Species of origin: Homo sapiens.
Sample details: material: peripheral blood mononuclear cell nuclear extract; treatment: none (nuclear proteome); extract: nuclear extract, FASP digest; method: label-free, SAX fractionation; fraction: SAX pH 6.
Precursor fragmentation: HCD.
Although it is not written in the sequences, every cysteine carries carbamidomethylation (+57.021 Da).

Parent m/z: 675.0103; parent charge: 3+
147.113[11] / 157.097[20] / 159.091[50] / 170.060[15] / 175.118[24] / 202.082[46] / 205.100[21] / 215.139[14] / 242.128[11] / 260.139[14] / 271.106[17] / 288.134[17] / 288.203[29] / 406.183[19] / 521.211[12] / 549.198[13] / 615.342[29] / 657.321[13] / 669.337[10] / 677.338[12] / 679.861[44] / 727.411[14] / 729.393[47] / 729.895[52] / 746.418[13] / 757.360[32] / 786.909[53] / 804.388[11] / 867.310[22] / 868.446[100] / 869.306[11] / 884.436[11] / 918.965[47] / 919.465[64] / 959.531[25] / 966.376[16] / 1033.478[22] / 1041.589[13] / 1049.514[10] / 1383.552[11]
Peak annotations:
159.091	immonium W
175.118	y1
260.139	a2
288.134	b2
288.203	y2
615.342	y11++
679.861	y12++
729.393	y13++
729.895	y13++ M+1
786.909	y14++
868.446	y15++
918.965	y16++
919.465	y16++ M+1
959.531	y9
Interpretation: WTYDVENRPGFAAVELR (90%)
Modifications: none; Chemical formula: C92H135N25O27; Theoretical neutral mass: 2021.9959 Da; Precursor mass error: +6.5 ppm; Source protein: Tyrosine-protein kinase SYK (SYK, P43405); Position in protein: 609-625; Taxon: Homo sapiens